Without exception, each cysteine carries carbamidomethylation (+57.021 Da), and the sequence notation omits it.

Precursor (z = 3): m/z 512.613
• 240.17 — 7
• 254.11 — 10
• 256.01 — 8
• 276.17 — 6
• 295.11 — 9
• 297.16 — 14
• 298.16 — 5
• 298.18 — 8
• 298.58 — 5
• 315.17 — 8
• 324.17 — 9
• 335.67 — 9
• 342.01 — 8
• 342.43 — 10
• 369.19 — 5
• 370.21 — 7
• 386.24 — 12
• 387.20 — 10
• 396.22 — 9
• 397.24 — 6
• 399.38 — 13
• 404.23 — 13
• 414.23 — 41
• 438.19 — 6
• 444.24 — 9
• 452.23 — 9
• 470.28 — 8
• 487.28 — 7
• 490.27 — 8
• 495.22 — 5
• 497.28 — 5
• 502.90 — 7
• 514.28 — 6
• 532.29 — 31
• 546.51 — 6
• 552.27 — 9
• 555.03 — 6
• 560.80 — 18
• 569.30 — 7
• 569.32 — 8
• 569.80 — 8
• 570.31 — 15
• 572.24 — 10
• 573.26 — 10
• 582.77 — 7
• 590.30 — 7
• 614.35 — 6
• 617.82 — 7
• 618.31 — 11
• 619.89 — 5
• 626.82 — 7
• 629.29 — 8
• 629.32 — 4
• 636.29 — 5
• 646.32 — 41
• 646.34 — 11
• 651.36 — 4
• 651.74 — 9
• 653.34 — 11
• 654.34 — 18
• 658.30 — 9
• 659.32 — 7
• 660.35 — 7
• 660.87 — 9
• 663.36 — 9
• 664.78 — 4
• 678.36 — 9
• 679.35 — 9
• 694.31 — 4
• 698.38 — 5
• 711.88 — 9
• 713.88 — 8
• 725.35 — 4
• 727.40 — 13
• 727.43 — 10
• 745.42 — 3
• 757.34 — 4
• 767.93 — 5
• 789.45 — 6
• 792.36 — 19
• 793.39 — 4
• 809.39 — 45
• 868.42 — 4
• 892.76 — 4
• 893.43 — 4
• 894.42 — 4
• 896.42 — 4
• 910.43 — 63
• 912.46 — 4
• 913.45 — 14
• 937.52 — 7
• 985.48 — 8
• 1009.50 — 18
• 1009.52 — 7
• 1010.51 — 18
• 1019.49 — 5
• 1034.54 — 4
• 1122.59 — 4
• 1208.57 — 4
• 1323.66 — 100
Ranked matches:
* LVADKVTYNQQTR, 0.99
Monoisotopic mass: 1534.8104 Da | Bonds covered: 10 of 12 | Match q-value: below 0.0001 | Protein: LPS-assembly protein LptD (lptD, Q57E55) | Residues: 83-95 | Taxon: Brucella abortus | Order taken from the database: T12-R13
What each peak is: 276.17 (y2+); 315.17 (ADK internal); 387.20 (y3-NH3+); 414.23 (VADK internal); 532.29 (y4+); 569.30 (y9++); 617.82 (y10-H2O++); 618.31 (y10-NH3++); 626.82 (y10++); 629.29 (y5-NH3+); 646.32 (y5+); 711.88 (y12++); 727.43 (b7+); 792.36 (y6-NH3+); 809.39 (y6+); 910.43 (y7+); 1009.50 (y8+); 1323.66 (y11+)

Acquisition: The sample material stems from Brucella abortus. Experimental condition: material: cell lysate; extract: Strep-tag affinity pull-down of MpcA (MagStrep XT beads). Protease for the digest: trypsin. What were the spectra measured on? timsTOF Pro.